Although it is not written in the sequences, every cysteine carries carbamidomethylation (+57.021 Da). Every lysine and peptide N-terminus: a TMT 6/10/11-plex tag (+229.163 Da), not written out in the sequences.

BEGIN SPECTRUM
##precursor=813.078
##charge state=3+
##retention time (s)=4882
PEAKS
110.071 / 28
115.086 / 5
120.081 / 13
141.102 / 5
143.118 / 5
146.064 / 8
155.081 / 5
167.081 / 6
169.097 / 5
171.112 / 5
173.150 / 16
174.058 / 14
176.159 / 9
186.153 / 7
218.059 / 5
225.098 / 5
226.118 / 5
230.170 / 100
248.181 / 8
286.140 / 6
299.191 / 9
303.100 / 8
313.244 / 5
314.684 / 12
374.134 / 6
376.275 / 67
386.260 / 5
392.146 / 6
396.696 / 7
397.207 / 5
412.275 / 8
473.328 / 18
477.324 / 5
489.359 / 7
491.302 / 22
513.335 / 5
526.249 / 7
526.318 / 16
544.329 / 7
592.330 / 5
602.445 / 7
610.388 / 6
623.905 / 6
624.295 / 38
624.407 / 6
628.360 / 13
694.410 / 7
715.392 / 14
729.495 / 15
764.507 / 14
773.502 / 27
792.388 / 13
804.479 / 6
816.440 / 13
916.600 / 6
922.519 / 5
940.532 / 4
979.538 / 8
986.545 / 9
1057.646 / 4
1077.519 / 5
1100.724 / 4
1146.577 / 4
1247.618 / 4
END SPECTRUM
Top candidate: S[Phospho]LNPALDGLTCGLTSHDK
Confidence: 0.99
Other possibilities: n/a
Molecular formula: C95[13C]8H172N25[15N]2O36PS | Monoisotopic mass: 2436.2126 Da | Bonds covered: 11 of 17 | Order not fixed by the main ion series: S1-N3, P4-A5, L6-G8, G12-L13
Identified fragments:
  110.071 imm(H)
  230.170 whole tag
  286.140 int(LDG)
  314.684 y3^2
  376.275 y1
  397.207 int(PALD)
  412.275 b2-98
  491.302 y2
  526.318 b3-98
  624.295 b3
  628.360 y3
  694.410 b5-98
  715.392 y4
  792.388 b5
  816.440 y5
  922.519 b7-98
  979.538 b8-98
  986.545 y7
  1077.519 b8
  1146.577 y8
  1247.618 y9

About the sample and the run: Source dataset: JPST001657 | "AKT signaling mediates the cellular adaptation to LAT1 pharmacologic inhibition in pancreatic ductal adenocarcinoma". The sample originates from Homo sapiens. The protease here was trypsin. Acquired on Q Exactive.